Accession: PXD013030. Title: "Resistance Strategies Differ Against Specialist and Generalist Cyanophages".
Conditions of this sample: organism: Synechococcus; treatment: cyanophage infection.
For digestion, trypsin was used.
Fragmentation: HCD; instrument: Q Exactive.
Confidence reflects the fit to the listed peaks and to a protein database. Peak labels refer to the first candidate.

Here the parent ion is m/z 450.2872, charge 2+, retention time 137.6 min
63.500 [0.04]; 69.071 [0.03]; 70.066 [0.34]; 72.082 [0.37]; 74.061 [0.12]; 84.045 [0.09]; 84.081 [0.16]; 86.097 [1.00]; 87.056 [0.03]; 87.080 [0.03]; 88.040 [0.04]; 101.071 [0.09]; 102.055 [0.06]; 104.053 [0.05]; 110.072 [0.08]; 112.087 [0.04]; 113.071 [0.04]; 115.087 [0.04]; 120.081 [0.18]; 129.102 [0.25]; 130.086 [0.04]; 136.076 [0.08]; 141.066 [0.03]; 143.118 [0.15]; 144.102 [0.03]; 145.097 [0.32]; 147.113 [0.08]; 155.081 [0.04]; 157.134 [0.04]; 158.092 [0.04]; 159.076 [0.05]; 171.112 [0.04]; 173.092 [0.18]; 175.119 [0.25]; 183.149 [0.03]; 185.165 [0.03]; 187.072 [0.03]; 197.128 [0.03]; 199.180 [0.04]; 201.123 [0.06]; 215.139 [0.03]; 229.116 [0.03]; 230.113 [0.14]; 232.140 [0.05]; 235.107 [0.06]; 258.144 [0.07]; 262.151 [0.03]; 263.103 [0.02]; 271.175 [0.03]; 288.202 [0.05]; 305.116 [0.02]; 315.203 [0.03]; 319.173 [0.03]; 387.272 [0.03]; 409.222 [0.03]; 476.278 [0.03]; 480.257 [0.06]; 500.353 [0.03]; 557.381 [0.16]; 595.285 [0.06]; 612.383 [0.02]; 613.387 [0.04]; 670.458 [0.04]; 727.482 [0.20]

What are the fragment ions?
imm. V 72.08, a1 74.06, imm. L/I 86.10, imm. R-NH3 112.09, int GL-CO 143.12, a2 145.10, b2-H2O 155.08, y1-NH3 158.09, int GL 171.11, b2 173.09, y1 175.12, b3 230.11, y2-NH3 271.18, y2 288.20, y3 387.27, y4 500.35, y5 557.38, y6 670.46, y7 727.48

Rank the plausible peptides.
TAGLGLVLR (99%)

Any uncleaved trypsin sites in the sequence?
Zero.

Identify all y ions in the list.
y1, y2, y3, y4, y5, y6 and y7.